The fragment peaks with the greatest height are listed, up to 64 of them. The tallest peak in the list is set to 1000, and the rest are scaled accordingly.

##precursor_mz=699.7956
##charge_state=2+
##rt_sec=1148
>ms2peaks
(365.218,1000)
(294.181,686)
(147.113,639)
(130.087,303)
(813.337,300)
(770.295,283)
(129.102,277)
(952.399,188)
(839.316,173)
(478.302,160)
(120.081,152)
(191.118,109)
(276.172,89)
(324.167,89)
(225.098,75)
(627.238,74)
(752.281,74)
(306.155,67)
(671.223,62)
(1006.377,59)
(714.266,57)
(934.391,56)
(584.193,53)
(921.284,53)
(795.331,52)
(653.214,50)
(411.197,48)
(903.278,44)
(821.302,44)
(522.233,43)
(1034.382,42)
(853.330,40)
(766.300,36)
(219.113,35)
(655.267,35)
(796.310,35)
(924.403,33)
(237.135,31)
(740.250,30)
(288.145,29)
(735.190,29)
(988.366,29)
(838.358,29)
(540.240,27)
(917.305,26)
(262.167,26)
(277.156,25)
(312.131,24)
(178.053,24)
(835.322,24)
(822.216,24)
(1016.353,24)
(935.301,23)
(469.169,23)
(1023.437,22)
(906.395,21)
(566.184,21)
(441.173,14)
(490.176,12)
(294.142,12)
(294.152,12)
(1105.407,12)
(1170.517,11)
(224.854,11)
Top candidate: VSHSEDDC(+47.98)LAFK [highly likely]
Chemical formula: C57H87N15O24S | Precursor error: -0.2 ppm | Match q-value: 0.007 | Protein match: Complement C3 (C3, P01024) | Position in protein: 1451-1462 | Organism: Homo sapiens | Residues whose order the peaks leave open: V1-H3
Labelled peaks: 120.081 is F immonium | 129.102 is y1-H2O+ | 130.087 is y1-NH3+ | 147.113 is y1+ | 191.118 is AF-CO internal | 219.113 is AF internal | 225.098 is SH internal | 276.172 is y2-H2O+ | 277.156 is y2-NH3+ | 294.181 is y2+ | 306.155 is b3-H2O+ | 312.131 is SHS internal | 324.167 is b3+ | 365.218 is y3+ | 411.197 is b4+ | 441.173 is SHSE internal | 469.169 is HSED internal | 478.302 is y4+ | 522.233 is b5-H2O+ | 540.240 is b5+ | 655.267 is b6+ | 752.281 is b7-H2O+ | 770.295 is b7+ | 903.278 is b8-H2O+ | 921.284 is b8+ | 1006.377 is a9+ | 1016.353 is b9-H2O+ | 1034.382 is b9+ | 1105.407 is b10+

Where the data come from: Organism: Homo sapiens. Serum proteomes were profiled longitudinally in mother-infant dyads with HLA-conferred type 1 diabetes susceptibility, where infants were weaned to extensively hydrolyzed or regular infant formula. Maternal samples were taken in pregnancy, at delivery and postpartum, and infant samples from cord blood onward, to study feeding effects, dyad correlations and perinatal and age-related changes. Experimental condition: material: serum; clinical group: HLA-conferred type 1 diabetes risk. Digestion of the proteins employed trypsin. Fragmentation was carried out by HCD, with Q Exactive HF as the instrument.